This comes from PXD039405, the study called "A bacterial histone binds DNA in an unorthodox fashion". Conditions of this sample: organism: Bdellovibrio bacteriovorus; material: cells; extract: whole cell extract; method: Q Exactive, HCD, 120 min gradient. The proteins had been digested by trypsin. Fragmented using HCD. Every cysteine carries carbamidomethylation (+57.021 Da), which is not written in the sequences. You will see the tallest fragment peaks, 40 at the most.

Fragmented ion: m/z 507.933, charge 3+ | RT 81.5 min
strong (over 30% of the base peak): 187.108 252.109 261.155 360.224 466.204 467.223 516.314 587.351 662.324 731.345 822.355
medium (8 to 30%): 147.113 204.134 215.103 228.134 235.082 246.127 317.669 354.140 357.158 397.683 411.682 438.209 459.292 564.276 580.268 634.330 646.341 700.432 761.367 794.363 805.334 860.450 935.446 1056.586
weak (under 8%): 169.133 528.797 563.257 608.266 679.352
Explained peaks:
147.113 y1
204.134 y2
261.155 y3
360.224 y4
459.292 y5
516.314 y6
587.351 y7
700.432 y8
1056.586 y11
528.797 y11²⁺
215.103 b2
466.204 b4
563.257 b5
662.324 b6
822.355 b7
411.682 b7²⁺
935.446 b8
805.334 b7-NH3
187.108 a2
438.209 a4
634.330 a6
794.363 a7
228.134 int AGV
252.109 int NH
357.158 int PVC
Rank 1: DVNHPVCLAGVVGGK
Match confidence: 99%
Runners-up: nothing close
Mods: only the fixed ones
Molecular formula: C65H108N20O20S
Theoretical neutral mass: 1520.7769 Da
Share of listed intensity explained: 79%
Cleavages seen: 12 of 14
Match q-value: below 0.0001
Organism: Bdellovibrio bacteriovorus
Neutral mass: 1520.777 Da